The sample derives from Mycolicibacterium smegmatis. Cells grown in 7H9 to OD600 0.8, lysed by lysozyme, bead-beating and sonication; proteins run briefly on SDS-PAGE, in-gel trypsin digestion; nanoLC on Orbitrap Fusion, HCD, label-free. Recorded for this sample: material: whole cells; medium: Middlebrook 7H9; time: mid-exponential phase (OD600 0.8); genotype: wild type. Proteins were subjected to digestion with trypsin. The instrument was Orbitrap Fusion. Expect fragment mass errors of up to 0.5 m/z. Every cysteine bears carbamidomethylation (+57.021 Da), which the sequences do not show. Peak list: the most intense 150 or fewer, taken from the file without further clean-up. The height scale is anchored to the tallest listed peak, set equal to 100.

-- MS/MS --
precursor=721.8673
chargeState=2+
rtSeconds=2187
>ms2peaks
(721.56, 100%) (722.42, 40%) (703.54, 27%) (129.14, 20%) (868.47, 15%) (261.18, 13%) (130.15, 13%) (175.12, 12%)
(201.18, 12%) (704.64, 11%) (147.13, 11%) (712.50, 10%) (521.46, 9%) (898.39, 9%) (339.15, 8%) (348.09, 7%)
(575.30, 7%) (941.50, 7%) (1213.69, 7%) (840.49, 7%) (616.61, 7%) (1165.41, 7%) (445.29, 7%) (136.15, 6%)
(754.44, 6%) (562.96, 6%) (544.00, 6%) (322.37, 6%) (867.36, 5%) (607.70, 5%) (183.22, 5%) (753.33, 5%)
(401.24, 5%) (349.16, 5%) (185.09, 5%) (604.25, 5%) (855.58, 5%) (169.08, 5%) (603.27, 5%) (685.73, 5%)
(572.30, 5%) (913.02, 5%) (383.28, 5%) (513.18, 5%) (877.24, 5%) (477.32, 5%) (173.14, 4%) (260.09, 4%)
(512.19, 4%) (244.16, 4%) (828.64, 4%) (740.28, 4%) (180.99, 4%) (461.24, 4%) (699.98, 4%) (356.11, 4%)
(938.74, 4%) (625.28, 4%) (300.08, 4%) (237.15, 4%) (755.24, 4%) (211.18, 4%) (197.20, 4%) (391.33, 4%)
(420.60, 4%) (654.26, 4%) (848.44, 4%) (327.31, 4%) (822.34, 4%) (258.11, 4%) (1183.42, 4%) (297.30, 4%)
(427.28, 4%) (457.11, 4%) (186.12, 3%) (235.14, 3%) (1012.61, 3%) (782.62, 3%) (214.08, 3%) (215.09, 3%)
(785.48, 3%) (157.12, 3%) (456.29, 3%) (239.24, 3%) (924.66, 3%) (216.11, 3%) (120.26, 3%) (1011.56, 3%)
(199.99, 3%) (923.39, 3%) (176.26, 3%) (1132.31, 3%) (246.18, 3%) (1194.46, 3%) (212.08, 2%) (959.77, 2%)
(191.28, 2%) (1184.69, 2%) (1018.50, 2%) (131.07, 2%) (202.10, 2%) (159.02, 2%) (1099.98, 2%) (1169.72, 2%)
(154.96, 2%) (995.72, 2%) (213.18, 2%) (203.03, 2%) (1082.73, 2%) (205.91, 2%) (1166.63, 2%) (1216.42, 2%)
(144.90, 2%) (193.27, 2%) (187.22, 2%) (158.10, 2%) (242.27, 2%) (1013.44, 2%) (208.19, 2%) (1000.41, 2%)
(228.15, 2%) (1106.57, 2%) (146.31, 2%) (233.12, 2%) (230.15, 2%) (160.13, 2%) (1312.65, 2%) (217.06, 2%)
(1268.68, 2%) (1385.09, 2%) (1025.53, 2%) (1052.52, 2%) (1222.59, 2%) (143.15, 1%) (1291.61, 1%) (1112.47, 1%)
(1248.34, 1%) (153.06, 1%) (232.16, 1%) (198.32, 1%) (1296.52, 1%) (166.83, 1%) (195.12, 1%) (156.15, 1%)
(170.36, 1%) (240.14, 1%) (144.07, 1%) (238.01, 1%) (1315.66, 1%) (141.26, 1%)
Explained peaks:
- 147.13: y1 +K
- 260.09: y2 +I
- 703.54: y7
- 840.49: y8 +H
- 941.50: y9 +T
- 211.18: b2 +[-17.0265]-QV
- 339.15: b4 +AG
- 603.27: b6 +YT
- 740.28: b7 +H
- 1025.53: b10 +PTS
- 1296.52: b13 +GTI
- 129.14: y1-H2O
- 242.27: y2-H2O
- 401.24: y4-NH3
- 183.22: a2
- 575.30: a6
- 1268.68: a13
- 712.50: p-H2O^2
- 136.15: immonium Y
- 704.64: y7 M+1
Candidate sequences:
1. [-17.0265]-QVAGYTHPTSGTIK [99%]
Mods: cyclisation to pyroglutamate on the N-terminus
Elemental formula: C64H99N17O21
Error: -0.1 ppm
Backbone bonds with an ion: 8 of 13
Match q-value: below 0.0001
Measured neutral mass: 1441.720 Da
Residues whose order the peaks leave open: Q1-V2, A3-G4, P8-S10, G11-T12